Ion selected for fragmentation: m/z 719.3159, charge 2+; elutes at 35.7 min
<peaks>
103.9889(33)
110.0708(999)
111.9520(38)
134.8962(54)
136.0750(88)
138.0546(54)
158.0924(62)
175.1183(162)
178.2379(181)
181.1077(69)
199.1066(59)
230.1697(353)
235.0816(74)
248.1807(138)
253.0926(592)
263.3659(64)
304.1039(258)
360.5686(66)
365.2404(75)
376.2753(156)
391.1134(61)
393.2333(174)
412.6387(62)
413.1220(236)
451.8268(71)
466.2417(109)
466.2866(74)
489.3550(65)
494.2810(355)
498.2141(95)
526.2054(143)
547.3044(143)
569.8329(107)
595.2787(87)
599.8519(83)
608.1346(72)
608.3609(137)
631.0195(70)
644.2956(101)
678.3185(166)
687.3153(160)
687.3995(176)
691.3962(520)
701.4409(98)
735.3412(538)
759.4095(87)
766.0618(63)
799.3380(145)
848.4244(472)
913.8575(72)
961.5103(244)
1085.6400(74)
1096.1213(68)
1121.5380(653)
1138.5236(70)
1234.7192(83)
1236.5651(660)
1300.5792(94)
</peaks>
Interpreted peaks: 110.0708 is Imm-H, 158.0924 is y1-NH3, 175.1183 is y1, 235.0816 is b2-H2O, 253.0926 is b2, 413.1220 is b3, 466.2417 is y4, 498.2141 is a4, 526.2054 is b4, 595.2787 is y5, 678.3185 is y6-CH4SO, 687.3153 is prec-CH4SO 2+, 735.3412 is y7-CH4SO, 799.3380 is y7, 848.4244 is y8-CH4SO, 961.5103 is y9-CH4SO, 1121.5380 is y10-CH4SO, 1236.5651 is y11-CH4SO
Interpretation: HDC(cam)LLGM(ox)EFSGR
Conf.: 99%
Could also be: n/a
Molecular formula: C59H92N18O20S2
Precursor mass error: -0.3 ppm
Share of listed intensity explained: 55%
Bonds covered: 7 of 11
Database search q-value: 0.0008
Protein match: Fatty acid synthase (FASN, A0ABI7YDG3)
Location: 1750-1761
Taxon: Felis catus

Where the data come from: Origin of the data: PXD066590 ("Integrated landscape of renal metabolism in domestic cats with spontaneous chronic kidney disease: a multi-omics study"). This one is from Felis catus. Sample details: material: kidney cortex. Protein cleavage by trypsin. The mass spectrometer used for acquisition was Orbitrap Fusion Lumos.